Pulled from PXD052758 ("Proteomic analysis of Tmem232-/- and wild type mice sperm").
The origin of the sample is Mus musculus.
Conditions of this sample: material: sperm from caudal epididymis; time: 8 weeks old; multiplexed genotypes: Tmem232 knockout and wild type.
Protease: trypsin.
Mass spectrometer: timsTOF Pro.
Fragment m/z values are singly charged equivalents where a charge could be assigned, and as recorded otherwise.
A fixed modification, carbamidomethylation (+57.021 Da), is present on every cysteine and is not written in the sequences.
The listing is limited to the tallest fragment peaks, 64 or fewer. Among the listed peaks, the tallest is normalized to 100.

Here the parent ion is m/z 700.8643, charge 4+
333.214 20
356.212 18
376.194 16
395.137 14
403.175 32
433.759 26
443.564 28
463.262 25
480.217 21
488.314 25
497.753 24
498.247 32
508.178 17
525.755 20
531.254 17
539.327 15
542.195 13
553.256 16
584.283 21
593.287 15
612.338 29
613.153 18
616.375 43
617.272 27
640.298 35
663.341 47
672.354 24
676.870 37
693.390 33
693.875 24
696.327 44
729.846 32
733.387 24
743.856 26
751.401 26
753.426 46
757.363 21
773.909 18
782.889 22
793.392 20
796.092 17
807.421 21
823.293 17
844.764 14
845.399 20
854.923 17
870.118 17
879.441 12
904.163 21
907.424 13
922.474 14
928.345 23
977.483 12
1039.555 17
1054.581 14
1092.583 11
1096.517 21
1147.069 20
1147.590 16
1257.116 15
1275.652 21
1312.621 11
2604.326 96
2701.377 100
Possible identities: {"VPGQQTRLPDYCAVAMFIHQLLSR": "90%"}
Molecular formula: C124H198N36O34S2 | Mass error: -1.1 ppm | Intensity explained: 29% | Cleavages seen: 10 of 23 | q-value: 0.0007 | From protein: Ectonucleoside triphosphate diphosphohydrolase 2 (Entpd2, O55026) | Protein positions: 388-411 | Residues the ladder does not order: G3-D10, Y11-C12, A15-F17, L21-R24
Peak identities: 395.137 -> int YCA, 433.759 -> y7^2, 488.314 -> y4, 616.375 -> y5, 693.390 -> y12^2, 743.856 -> b13^2, 753.426 -> y6, 793.392 -> b14^2, 854.923 -> y14^2, 1092.583 -> b10, 2604.326 -> y22, 2701.377 -> y23